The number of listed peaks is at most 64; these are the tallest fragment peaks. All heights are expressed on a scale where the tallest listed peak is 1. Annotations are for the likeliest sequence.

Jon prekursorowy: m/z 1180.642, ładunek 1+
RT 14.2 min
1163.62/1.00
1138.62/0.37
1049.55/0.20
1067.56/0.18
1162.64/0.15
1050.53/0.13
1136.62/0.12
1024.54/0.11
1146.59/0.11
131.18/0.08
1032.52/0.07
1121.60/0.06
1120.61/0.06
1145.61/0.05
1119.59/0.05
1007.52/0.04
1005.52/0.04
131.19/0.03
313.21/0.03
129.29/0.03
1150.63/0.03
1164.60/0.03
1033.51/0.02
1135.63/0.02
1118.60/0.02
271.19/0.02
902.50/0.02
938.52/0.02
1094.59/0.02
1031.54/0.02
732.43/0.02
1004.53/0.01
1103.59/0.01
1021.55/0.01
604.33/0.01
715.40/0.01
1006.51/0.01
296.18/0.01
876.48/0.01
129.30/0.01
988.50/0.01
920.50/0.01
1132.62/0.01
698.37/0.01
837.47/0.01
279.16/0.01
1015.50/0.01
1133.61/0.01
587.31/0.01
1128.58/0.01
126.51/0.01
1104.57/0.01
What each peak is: {"b2": 313.21, "b4-17": 587.31, "b4": 604.33, "b5-17": 715.40, "b5": 732.43, "b7-18": 902.50, "b7": 920.50, "y8-17": 1007.52, "a8": 1021.55, "y8": 1024.54, "b8-18": 1031.54, "b8-17": 1032.52, "b8": 1049.55, "parent-18": 1162.64, "parent-17": 1163.62}
ID: RRYQKSTEL [near certain]
PTMs: none
Molecular formula: C50H85N17O16
Share of listed intensity explained: 51%
Cleavages seen: 6 of 8
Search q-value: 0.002
Measured neutral mass: 1179.635 Da

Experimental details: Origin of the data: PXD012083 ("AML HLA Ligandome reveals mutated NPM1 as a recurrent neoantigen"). The material is from Homo sapiens. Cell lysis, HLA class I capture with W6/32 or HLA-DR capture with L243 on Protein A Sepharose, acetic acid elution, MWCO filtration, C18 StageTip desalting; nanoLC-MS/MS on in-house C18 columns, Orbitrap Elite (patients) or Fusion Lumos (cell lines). Sample conditions: clinical group: acute myeloid leukemia; extract: HLA-bound peptides (immunoprecipitation). Measurement was carried out with no protease digestion. Which fragmentation method? HCD.